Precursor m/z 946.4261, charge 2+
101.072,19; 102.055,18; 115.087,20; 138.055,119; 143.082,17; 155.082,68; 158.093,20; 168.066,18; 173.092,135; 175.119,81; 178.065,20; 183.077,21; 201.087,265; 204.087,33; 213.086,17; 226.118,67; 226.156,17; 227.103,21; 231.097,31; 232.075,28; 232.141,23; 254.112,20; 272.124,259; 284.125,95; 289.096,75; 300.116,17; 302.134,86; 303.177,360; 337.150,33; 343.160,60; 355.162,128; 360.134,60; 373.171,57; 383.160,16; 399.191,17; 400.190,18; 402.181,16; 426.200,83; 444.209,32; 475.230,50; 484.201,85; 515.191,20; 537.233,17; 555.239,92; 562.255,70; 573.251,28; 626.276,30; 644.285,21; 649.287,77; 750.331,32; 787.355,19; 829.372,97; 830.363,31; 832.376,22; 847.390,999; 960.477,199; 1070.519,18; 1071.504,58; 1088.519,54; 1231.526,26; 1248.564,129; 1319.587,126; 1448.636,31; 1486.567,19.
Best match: AEAATEAC[+57.0215]QLPTSSGDAGR
Confidence in the match: 99%
Modifications: carbamidomethylation on C8
Formula: C74H122N24O32S
Calculated monoisotopic mass: 1890.8378 Da
Taxon: Homo sapiens
Measured neutral mass: 1890.838 Da
Peak labels:
101.072,19 <Q immonium>; 102.055,18 <E immonium>; 115.087,20 <internal AA-CO>; 138.055,119 <unassigned>; 143.082,17 <internal AA>; 155.082,68 <unassigned>; 158.093,20 <y1-NH3>; 168.066,18 <unassigned>; 173.092,135 <a2>; 175.119,81 <y1>; 178.065,20 <unassigned>; 183.077,21 <b2-H2O>; 201.087,265 <b2>; 204.087,33 <unassigned>; 213.086,17 <internal TE-H2O>; 226.118,67 <unassigned>; 226.156,17 <unassigned>; 227.103,21 <unassigned>; 231.097,31 <internal TE>; 232.075,28 <internal AC[+57.0215]>; 232.141,23 <y2>; 254.112,20 <b3-H2O>; 272.124,259 <b3>; 284.125,95 <internal ATE-H2O>; 289.096,75 <internal C[+57.0215]Q>; 300.116,17 <unassigned>; 302.134,86 <internal ATE>; 303.177,360 <y3>; 337.150,33 <unassigned>; 343.160,60 <b4>; 355.162,128 <unassigned>; 360.134,60 <internal AC[+57.0215]Q>; 373.171,57 <internal EAAT>; 383.160,16 <unassigned>; 399.191,17 <unassigned>; 400.190,18 <y4-H2O>; 402.181,16 <internal C[+57.0215]QL>; 426.200,83 <b5-H2O>; 444.209,32 <b5>; 475.230,50 <y5>; 484.201,85 <unassigned>; 515.191,20 <unassigned>; 537.233,17 <unassigned>; 555.239,92 <b6-H2O>; 562.255,70 <y6>; 573.251,28 <b6>; 626.276,30 <b7-H2O>; 644.285,21 <b7>; 649.287,77 <y7>; 750.331,32 <y8>; 787.355,19 <unassigned>; 829.372,97 <y9-H2O>; 830.363,31 <y9-NH3>; 832.376,22 <unassigned>; 847.390,999 <y9>; 960.477,199 <y10>; 1070.519,18 <y11-H2O>; 1071.504,58 <y11-NH3>; 1088.519,54 <y11>; 1231.526,26 <y12-NH3>; 1248.564,129 <y12>; 1319.587,126 <y13>; 1448.636,31 <y14>; 1486.567,19 <unassigned>.

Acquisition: The sample was obtained from Homo sapiens. Sample details: material: primary fibroblasts; treatment: untreated control; extract: cytoplasmic fraction; method: LC-MS/MS data-dependent, Q Exactive, label-free. Enzyme: trypsin. Fragmented by HCD.